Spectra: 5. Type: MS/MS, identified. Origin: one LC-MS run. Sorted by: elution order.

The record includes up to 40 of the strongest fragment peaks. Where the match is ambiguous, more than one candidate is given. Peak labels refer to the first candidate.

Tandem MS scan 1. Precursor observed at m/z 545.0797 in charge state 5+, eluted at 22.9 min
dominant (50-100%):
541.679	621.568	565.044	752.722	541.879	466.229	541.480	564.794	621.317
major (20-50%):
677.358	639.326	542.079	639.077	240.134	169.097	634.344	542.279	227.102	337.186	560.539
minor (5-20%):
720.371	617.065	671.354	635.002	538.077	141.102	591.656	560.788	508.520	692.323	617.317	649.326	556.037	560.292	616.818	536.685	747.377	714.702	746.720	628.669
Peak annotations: 591.656 [y15^3+], 634.344 [y16^3+], 677.358 [y17^3+], 720.371 [y18^3+], 752.722 [y19^3+], 169.097 [b2], 240.134 [b3], 337.186 [b4], 466.229 [b5], 692.323 [b7], 141.102 [a2], 541.480 [p-18^5+], 541.679 [p-17^5+], 227.102 [int PE], 541.879 [p-17^5+ 13C], 542.079 [p-17^5+ 13C2], 542.279 [p-17^5+ 13C3]
Peptide candidates: {"PAAPEPEEQEERKPSATQQKKNTK": "strong, 90%"}
Elemental formula: C114H189N35O42
Error: -4.0 ppm
Backbone bonds with an ion: 8 of 23
Protein match: Ubiquitin-conjugating enzyme E2 E3 (UBE2E3, Q969T4)

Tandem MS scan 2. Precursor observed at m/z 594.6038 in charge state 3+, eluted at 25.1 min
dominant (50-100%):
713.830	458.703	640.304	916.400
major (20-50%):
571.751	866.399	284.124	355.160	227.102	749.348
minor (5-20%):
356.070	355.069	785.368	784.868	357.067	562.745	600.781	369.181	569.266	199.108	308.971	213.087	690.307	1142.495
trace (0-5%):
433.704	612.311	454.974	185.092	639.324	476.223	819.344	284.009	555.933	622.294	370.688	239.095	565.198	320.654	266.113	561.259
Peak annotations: 561.259 [y4], 690.307 [y5], 819.344 [y6], 916.400 [y7], 458.703 [y7^2+], 1142.495 [y9], 571.751 [y9^2+], 569.266 [b5], 640.304 [b6], 320.654 [b6^2+], 369.181 [b7^2+], 866.399 [b8], 433.704 [b8^2+], 562.745 [y9-18^2+], 622.294 [b6-18], 612.311 [a6], 185.092 [int DP-28], 199.108 [int PE-28], 213.087 [int DP], 227.102 [int PE], 284.124 [int DPA], 355.160 [int DPAA]
Peptide candidates: {"Q[Deamidated]RDPAAPEPEEQEER": "very strong, 99%"}
Elemental formula: C72H112N22O31
Error: +1.8 ppm
Backbone bonds with an ion: 7 of 14
Protein match: Ubiquitin-conjugating enzyme E2 E3 (UBE2E3, Q969T4)

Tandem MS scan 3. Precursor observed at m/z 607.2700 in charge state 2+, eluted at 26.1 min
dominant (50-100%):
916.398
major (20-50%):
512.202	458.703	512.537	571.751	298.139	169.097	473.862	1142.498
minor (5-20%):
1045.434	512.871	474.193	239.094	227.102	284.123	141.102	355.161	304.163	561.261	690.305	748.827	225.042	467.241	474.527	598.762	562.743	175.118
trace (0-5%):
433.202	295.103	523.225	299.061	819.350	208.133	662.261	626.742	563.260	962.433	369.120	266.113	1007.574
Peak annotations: 175.118 [y1], 304.163 [y2], 433.202 [y3], 561.261 [y4], 690.305 [y5], 819.350 [y6], 916.398 [y7], 458.703 [y7^2+], 1045.434 [y8], 523.225 [y8^2+], 1142.498 [y9], 571.751 [y9^2+], 169.097 [b2], 298.139 [b3], 562.743 [y9-18^2+], 141.102 [a2], 598.762 [p-17^2+], 227.102 [int PE]
Peptide candidates: {"APEPEEQEER": "very strong, 99%"}
Elemental formula: C49H76N14O22
Error: -0.3 ppm
Backbone bonds with an ion: 9 of 9
Protein match: Ubiquitin-conjugating enzyme E2 E3 (UBE2E3, Q969T4)

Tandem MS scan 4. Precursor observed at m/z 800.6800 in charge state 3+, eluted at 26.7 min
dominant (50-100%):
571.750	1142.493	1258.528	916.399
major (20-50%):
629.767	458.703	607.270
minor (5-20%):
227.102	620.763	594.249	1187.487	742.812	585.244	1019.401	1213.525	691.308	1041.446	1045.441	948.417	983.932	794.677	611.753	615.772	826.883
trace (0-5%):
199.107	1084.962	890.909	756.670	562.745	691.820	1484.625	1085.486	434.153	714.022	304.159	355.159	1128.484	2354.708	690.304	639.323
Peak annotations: 304.159 [y2], 690.304 [y5], 916.399 [y7], 458.703 [y7^2+], 1045.441 [y8], 1142.493 [y9], 571.750 [y9^2+], 1213.525 [y10], 607.270 [y10^2+], 691.308 [y12^2+], 826.883 [y14^2+], 890.909 [y15^2+], 948.417 [y16^2+], 983.932 [y17^2+], 1041.446 [y18^2+], 1084.962 [y19^2+], 1128.484 [y20^2+], 434.153 [b5], 1019.401 [b10], 1187.487 [b12], 594.249 [b12^2+], 1258.528 [b13], 629.767 [b13^2+], 1484.625 [b15], 742.812 [b15^2+], 562.745 [y9-18^2+], 585.244 [b12-18^2+], 620.763 [b13-18^2+], 794.677 [p-18^3+], 199.107 [int PE-28], 227.102 [int PE], 355.159 [int DPAA]
Peptide candidates: {"SGSSDADQRDPAAPEPEEQEER": "strong, 90%"}
Elemental formula: C94H146N30O44
Error: +3.0 ppm
Backbone bonds with an ion: 14 of 21
Protein match: Ubiquitin-conjugating enzyme E2 E3 (UBE2E3, Q969T4)

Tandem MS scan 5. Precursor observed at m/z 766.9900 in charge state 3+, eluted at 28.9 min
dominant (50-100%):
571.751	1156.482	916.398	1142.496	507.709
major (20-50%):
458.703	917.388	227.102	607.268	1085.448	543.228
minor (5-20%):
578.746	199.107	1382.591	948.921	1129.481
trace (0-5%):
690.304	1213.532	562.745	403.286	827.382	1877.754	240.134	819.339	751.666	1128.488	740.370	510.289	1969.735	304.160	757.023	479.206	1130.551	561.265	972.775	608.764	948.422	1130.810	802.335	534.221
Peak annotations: 304.160 [y2], 561.265 [y4], 690.304 [y5], 819.339 [y6], 916.398 [y7], 458.703 [y7^2+], 1142.496 [y9], 571.751 [y9^2+], 1213.532 [y10], 607.268 [y10^2+], 948.422 [y16^2+], 562.745 [y9-18^2+], 199.107 [int PE-28], 227.102 [int PE], 240.134 [int PAA]
Peptide candidates: {"[Carbamyl]-SSDADQRDPAAPEPEEQEER": "strong, 90%"}
Elemental formula: C90H139N29O42
Error: -6.5 ppm
Backbone bonds with an ion: 8 of 19
Protein match: Ubiquitin-conjugating enzyme E2 E3 (UBE2E3, Q969T4)

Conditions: The sample analysed here came from Homo sapiens. Fragmentation: HCD.